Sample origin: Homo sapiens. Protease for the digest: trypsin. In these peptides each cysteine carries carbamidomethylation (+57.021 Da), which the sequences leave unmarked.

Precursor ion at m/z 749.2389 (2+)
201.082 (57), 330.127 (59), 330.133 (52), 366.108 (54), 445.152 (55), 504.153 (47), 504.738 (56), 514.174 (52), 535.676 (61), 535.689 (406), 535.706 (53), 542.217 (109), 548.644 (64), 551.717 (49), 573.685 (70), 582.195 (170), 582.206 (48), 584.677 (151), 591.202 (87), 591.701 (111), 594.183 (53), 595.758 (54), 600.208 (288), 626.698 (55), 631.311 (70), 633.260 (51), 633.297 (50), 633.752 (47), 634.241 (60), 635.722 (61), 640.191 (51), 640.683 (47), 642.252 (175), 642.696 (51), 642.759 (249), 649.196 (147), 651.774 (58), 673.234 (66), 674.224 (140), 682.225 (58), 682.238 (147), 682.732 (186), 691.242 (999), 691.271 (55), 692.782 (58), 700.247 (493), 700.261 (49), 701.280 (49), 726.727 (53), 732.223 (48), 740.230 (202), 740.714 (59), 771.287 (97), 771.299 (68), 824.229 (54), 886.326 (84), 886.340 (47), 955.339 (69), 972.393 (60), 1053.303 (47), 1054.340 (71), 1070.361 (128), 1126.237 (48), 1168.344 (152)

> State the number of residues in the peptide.
Residue count: 12.

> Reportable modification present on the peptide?
Reportable modification: yes; phosphorylation on S5 and phosphorylation on S7.

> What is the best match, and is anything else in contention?
1. EAEDS[Phospho]DS[Phospho]DDNIK 99%

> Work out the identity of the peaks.
330.127 b3, 445.152 b4, 514.174 b5-H3PO4, 535.689 y9-H3PO4++, 584.677 y9++, 600.208 y10-H3PO4++, 635.722 y11-H3PO4++, 640.191 y10-H2O++, 640.683 y10-NH3++, 649.196 y10++, 700.247 prec-H3PO4++, 740.230 prec-H2O++, 740.714 prec-NH3++, 771.287 y6, 886.326 y7, 955.339 y8-H3PO4, 1053.303 y8, 1070.361 y9-H3PO4, 1168.344 y9

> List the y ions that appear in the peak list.
y6, y7, y8, y9 and y10.

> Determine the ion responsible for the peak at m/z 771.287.
m/z 771.287, ion y6, the last 6 residues (SDDNIK), charge 1+.

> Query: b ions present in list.
b3 and b4.

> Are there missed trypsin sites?
None.